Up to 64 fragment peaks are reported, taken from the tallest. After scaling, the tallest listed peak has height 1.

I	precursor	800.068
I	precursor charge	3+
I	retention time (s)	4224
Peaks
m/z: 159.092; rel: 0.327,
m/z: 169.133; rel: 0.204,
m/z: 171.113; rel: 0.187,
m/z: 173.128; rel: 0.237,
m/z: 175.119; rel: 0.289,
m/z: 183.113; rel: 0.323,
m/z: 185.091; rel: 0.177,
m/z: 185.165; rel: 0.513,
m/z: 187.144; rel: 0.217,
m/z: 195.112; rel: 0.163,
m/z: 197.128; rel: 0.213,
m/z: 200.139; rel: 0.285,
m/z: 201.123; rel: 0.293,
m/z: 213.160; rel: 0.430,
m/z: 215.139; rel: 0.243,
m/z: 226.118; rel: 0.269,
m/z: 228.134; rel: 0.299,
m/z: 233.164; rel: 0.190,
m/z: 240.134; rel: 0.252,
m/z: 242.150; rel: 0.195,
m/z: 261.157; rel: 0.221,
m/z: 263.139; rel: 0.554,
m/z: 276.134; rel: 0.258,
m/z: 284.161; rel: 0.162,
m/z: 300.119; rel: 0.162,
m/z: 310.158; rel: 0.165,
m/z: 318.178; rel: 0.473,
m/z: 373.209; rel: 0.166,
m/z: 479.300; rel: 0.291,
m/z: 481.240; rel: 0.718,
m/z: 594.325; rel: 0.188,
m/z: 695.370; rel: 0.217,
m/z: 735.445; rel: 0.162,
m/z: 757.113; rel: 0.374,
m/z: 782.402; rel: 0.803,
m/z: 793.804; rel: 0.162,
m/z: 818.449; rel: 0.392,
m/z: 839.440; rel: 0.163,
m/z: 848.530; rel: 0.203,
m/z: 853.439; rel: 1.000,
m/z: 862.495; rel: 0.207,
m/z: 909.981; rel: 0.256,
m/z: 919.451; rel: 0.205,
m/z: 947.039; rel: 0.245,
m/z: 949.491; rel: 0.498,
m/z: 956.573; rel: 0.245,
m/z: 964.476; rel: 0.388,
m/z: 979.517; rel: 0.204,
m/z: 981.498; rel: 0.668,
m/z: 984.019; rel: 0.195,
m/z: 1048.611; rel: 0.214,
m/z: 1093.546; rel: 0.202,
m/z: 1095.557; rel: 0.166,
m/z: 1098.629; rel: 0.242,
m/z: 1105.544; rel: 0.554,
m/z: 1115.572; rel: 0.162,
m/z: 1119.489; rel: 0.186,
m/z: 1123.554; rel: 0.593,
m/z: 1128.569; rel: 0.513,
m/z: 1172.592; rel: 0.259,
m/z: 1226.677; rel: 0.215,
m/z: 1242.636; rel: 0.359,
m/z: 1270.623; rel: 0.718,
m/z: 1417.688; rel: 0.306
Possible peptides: {"ATTFRQIMSSFFQASTIYGNK": 0.99}
Mods: none | Theoretical neutral mass: 2397.1787 Da | Cleavages seen: 12 of 20 | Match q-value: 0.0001 | Observed mass: 2397.182 Da
Assignments:
int TI-CO: 187.144
int TI-H2O: 197.128
int TI: 215.139
int QI: 242.150
y(2): 261.157
int FQ: 276.134
y(3): 318.178
int ASTI: 373.209
y(4): 481.240
y(5): 594.325
y(6): 695.370
y(7): 782.402
b(7): 818.449
y(8): 853.439
b(8): 949.491
y(9)-NH3: 964.476
y(9): 981.498
a(10): 1095.557
b(10)-H2O: 1105.544
b(10): 1123.554
y(10): 1128.569
a(11): 1242.636
b(11): 1270.623
b(12): 1417.688
Likely interfering peptide: NMPIQAIAYLIGPVQSDNTQVK/3 at m/z 800.76, with b(8) 839.440, y(8) 919.451, y(10) 1115.572, y(11) 1172.592

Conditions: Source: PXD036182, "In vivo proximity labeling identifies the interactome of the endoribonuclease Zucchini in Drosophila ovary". Source species: Drosophila melanogaster. Experimental condition: material: ovary; genotype: transgenic Zucchini-TurboID; treatment: bait: Zucchini-TurboID; extract: streptavidin-enriched biotinylated peptides. Proteins were subjected to digestion with trypsin. Instrument: Orbitrap Eclipse (fragmentation by HCD).